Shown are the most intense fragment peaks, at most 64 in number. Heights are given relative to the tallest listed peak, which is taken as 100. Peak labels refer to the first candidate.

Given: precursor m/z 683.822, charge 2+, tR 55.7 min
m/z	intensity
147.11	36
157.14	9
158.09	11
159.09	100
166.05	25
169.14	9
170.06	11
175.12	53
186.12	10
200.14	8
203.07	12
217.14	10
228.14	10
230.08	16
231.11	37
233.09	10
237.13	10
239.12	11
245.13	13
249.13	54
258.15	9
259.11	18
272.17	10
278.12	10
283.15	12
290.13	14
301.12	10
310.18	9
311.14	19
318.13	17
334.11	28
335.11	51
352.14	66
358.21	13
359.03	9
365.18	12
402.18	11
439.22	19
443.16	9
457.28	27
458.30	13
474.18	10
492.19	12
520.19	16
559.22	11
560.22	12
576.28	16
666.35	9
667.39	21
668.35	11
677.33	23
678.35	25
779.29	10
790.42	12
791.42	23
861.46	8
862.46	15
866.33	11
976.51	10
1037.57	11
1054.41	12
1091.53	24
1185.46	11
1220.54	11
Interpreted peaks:
147.11 → y1+
249.13 → a2+
258.15 → y2-H2O+
259.11 → b2-H2O+
439.22 → y3+
559.22 → b5-H2O+
576.28 → y4+
677.33 → y5+
790.42 → y6+
861.46 → y7+
1220.54 → b10+
Proposed peptide: EFDNAITHYEK
Estimated probability: 0.99
Modifications: none
Formula: C61H87N15O21
Protein match: Stress-induced-phosphoprotein 1 (HOP, Q5CCL7)
Organism: Bombyx mori
Neutral mass: 1365.629 Da
Order not fixed by the main ion series: E1-N4, Y9-E10

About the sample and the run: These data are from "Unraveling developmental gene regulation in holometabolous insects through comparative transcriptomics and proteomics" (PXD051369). The sample was prepared from Bombyx mori. Digestion enzyme: trypsin. Spectra from Orbitrap Exploris 480, fragmentation method HCD.